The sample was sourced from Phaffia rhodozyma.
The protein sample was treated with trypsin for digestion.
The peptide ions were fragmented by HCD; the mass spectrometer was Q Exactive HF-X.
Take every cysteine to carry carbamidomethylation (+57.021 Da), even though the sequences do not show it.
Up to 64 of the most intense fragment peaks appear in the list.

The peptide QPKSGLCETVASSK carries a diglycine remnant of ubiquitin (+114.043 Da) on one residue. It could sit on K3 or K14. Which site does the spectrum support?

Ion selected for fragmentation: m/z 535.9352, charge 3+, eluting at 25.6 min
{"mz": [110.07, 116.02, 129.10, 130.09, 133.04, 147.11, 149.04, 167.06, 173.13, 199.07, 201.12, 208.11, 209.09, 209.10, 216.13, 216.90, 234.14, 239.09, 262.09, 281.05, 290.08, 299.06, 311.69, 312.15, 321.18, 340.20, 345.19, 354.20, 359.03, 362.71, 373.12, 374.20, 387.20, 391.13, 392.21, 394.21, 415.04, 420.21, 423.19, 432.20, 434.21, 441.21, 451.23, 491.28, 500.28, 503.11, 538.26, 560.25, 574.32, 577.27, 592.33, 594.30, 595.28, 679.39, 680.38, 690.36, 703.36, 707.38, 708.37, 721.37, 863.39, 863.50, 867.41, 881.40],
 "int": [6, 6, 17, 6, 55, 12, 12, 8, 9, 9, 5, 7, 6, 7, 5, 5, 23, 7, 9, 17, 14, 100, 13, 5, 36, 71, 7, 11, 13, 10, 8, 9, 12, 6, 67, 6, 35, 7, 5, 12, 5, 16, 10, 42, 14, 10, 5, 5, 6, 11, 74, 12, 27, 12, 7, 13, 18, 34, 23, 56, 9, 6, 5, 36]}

The location is K3: QPK[+114.0429]SGLCETVASSK. Agreement with y4 at 392.21, y6 at 592.33 and y7 at 721.37 is found for K3 but not for K14.

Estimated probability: 0.99
Assignments:
- y1-H2O, 129.10
- y1-NH3, 130.09
- Imm-C(cam), 133.04
- y1, 147.11
- int(TV-CO), 173.13
- int(TV), 201.12
- b2-H2O, 208.11
- b2-NH3, 209.09
- y2-H2O, 216.13
- y2, 234.14
- int(CE-CO), 262.09
- int(CE), 290.08
- y3, 321.18
- int(PK[+114.0429]), 340.20
- b6-H2O++, 354.20
- int(CET-H2O), 373.12
- y4-H2O, 374.20
- int(K[+114.0429]SG), 387.20
- int(CET), 391.13
- y4, 392.21
- y8-H2O++, 432.20
- b7-H2O++, 434.21
- y8++, 441.21
- b3-NH3, 451.23
- y5, 491.28
- int(K[+114.0429]SGL), 500.28
- b4-NH3, 538.26
- y6-H2O, 574.32
- y6, 592.33
- b5-H2O, 594.30
- b5-NH3, 595.28
- y7-H2O, 703.36
- b6-H2O, 707.38
- b6-NH3, 708.37
- y7, 721.37
- y8-H2O, 863.39
- b7-H2O, 867.41
- y8, 881.40